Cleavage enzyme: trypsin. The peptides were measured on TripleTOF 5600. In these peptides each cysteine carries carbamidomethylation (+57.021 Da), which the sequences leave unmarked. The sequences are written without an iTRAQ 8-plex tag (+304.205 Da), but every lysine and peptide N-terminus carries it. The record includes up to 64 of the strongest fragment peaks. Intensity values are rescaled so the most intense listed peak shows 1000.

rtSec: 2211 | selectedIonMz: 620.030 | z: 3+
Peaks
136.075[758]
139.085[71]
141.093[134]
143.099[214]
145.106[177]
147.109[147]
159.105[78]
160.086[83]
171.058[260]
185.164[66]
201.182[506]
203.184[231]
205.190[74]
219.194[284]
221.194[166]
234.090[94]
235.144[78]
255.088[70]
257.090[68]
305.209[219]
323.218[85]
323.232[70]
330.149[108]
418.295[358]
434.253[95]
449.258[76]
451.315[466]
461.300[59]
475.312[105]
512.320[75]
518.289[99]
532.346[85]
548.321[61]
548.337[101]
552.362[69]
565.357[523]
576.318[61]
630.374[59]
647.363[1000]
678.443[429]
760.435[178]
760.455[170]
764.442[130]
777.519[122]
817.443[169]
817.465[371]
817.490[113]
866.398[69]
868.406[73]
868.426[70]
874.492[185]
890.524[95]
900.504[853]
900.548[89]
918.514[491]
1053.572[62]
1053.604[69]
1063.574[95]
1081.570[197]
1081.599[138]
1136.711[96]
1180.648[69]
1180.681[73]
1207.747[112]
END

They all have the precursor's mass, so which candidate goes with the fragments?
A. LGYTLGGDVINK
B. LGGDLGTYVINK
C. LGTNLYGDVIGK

B, namely LGGDLGTYVINK.

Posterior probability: 0.99
Marked peaks: 647.363 b4, 900.504 b7-H2O, 136.075 immonium Y, 565.357 y2, 918.514 b7, 451.315 y1, 678.443 y3, 817.465 b6, 418.295 b1, 305.209 cleaved tag, 1081.570 b8, 760.455 b5, 1081.599 y7-NH3, 777.519 y4, 475.312 b2, 548.337 y2-NH3, 1063.574 b8-H2O, 890.524 a7, 532.346 b3, 1180.648 b9